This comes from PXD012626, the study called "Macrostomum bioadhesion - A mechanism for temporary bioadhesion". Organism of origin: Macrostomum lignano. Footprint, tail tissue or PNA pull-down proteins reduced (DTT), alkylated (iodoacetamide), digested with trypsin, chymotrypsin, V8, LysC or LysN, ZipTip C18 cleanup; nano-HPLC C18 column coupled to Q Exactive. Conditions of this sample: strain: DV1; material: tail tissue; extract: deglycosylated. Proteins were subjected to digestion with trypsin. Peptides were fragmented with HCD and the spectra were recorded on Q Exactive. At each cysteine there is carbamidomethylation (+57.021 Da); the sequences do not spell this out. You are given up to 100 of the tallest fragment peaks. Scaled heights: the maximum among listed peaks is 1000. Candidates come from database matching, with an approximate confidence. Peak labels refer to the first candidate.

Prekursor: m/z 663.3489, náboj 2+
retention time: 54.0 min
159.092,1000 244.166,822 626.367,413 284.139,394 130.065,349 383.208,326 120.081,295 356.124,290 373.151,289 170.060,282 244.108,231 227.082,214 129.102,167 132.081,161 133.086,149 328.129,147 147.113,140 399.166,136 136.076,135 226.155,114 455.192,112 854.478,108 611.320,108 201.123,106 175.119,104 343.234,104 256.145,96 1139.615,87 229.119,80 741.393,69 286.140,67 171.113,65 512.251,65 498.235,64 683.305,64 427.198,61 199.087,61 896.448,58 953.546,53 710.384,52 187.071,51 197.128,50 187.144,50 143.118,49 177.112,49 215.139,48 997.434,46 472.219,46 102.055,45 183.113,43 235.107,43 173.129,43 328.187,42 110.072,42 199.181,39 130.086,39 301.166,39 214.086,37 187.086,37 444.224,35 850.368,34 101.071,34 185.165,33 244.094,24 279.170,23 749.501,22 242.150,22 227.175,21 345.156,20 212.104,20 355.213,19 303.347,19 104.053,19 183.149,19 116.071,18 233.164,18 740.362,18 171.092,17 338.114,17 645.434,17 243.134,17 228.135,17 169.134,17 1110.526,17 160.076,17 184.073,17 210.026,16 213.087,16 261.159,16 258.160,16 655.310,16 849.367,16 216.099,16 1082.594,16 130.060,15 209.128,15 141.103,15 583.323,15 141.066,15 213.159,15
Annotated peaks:
147.113: y1 +K
244.166: y2 +P
343.234: y3 +V
626.367: y5 +PW
741.393: y6 +D
854.478: y7 +L
953.546: y8 +V
1082.594: y9 +E
1139.615: y10 +G
244.108: b2 +WG
373.151: b3 +E
472.219: b4 +V
129.102: y1-H2O
130.086: y1-NH3
226.155: y2-H2O
345.156: a3
444.224: a4
286.140: internal-GEV
328.187: internal-VLD
383.208: internal-PWV
399.166: internal-DPW
498.235: internal-DPWV
512.251: internal-LDPW
102.055: imm E
159.092: imm W
Best hit: WGEVLDPWVPK
Est. probability: 99%
Modified residues: none
Elemental formula: C65H92N14O16
Intensity explained: 49%
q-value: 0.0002
Observed mass: 1324.683 Da
Order not fixed by the main ion series: P7-W8